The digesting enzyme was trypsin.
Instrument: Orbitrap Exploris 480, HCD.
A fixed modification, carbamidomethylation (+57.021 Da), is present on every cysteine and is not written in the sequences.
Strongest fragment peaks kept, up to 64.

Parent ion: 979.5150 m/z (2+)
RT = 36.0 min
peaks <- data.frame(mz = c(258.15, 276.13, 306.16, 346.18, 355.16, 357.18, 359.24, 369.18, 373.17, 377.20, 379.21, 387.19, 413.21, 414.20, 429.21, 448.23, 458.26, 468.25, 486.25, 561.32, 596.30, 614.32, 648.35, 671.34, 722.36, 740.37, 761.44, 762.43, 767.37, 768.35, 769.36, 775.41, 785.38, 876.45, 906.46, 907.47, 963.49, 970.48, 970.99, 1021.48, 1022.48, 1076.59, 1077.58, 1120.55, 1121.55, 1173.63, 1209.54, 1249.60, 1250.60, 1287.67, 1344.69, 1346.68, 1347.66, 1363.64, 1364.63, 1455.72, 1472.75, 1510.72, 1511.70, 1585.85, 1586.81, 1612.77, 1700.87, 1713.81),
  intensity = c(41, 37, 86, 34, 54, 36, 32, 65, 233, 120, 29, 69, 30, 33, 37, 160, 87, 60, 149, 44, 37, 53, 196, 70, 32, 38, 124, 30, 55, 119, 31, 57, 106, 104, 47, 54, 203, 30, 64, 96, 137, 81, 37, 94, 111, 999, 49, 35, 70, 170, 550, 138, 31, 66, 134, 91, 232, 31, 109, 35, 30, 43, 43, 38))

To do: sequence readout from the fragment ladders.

The neutral mass is 1957.015 Da for the 2+ precursor at m/z 979.5150.

y-ion series, C-terminus onward, starting at 19.018 (water plus a proton):
y2 306.16: +287.14 = a mass that would fit M + R, or T + W
y3 377.20: +71.04 = A
y4 448.23: +71.03 = A
y5 561.32: +113.09 = L/I
y6 648.35: +87.03 = S
y7 761.44: +113.09 = L/I
y8 876.45: +115.01 = D
y9 963.49: +87.04 = S
y10 1076.59: +113.10 = L/I
y11 1173.63: +97.04 = P
y12 1287.67: +114.04 = N
y13 1344.69: +57.02 = G
y14 1472.75: +128.06 = Q
y15 1585.85: +113.10 = L/I
y16 1700.87: +115.02 = D
From the last y ion up to MH+: 257.15 = a mass that would fit E + K, or R + T

b series, read from the N-terminus, starting from a proton (1.007):
b? 258.15: +257.14 = a mass that would fit E + K, or R + T
b? 373.17: +115.02 = D
b? 486.25: +113.08 = L/I
b? 614.32: +128.07 = Q
b? 671.34: +57.02 = G
b? 785.38: +114.04 = N

The steps fix (257.14 Da)DLQGNPLSDLSLAA(287.14 Da), where a mass stands for residues that they leave open. I and L are not distinguished.

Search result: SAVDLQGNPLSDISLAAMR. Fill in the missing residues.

The gap of 257.14 is SAV, calculated 257.138.
The gap of 287.14 is MR, calculated 287.142.
Total: 1956.994 Da calculated, 1957.015 Da from the precursor.

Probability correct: 90%
Labelled peaks: {"y2 +MR": 306.16, "y3 +A": 377.20, "y4 +A": 448.23, "y5 +L": 561.32, "y6 +S": 648.35, "y7 +I": 761.44, "y8 +D": 876.45, "y9 +S": 963.49, "y10 +L": 1076.59, "y11 +P": 1173.63, "y12 +N": 1287.67, "y13 +G": 1344.69, "y14 +Q": 1472.75, "y15 +L": 1585.85, "y16 +D": 1700.87, "b3 +SAV": 258.15, "b4 +D": 373.17, "b5 +L": 486.25, "b6 +Q": 614.32, "b7 +G": 671.34, "b8 +N": 785.38, "y14-NH3": 1455.72, "b4-H2O": 355.16, "b5-H2O": 468.25, "b6-H2O": 596.30, "b8-H2O": 767.37, "b8-NH3": 768.35, "a5": 458.26, "parent-NH3++": 970.99, "internal-DLQ": 357.18, "internal-DLQG": 414.20}